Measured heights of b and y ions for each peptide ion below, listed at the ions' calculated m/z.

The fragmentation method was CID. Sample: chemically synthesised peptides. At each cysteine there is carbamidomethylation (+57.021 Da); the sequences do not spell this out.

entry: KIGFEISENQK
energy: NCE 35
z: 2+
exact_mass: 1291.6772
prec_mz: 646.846
data:
  242.186: 7.0  # b2
  275.171: 3.0  # y2
  299.208: 2.0  # b3
  389.214: 16.0  # y3
  446.276: 7.0  # b4
  497.746: 2.0  # y8++
  509.764: 2.0  # b9++
  518.257: 9.0  # y4
  573.793: 6.0  # b10++
  575.319: 14.0  # b5
  582.798: 9.0  # y10++
  605.289: 40.0  # y5
  688.403: 27.0  # b6
  718.373: 32.0  # y6
  775.435: 8.0  # b7
  847.416: 28.0  # y7
  904.477: 20.0  # b8
  994.484: 10.0  # y8
  1018.520: 11.0  # b9
  1051.505: 100.0  # y9
  1146.579: 14.0  # b10
  1164.589: 47.0  # y10

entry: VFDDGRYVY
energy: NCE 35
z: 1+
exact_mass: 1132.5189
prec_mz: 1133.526
data:
  600.314: 2.0  # y4
  657.336: 100.0  # y5
  690.321: 16.0  # b6
  772.362: 83.0  # y6
  853.384: 9.0  # b7
  887.389: 6.0  # y7
  952.452: 20.0  # b8

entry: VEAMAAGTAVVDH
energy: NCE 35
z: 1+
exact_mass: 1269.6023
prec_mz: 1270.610
data:
  370.172: 3.1  # y3
  431.196: 1.5  # b4
  469.241: 29.2  # y4
  502.233: 9.2  # b5
  540.278: 40.0  # y5
  573.270: 29.2  # b6
  630.292: 9.2  # b7
  641.325: 23.1  # y6
  698.347: 70.8  # y7
  731.339: 10.8  # b8
  769.384: 50.8  # y8
  802.376: 60.0  # b9
  840.421: 23.1  # y9
  901.445: 92.3  # b10
  971.461: 38.5  # y10
  1000.513: 26.1  # b11
  1042.499: 100.0  # y11
  1115.540: 53.9  # b12
  1171.541: 4.6  # y12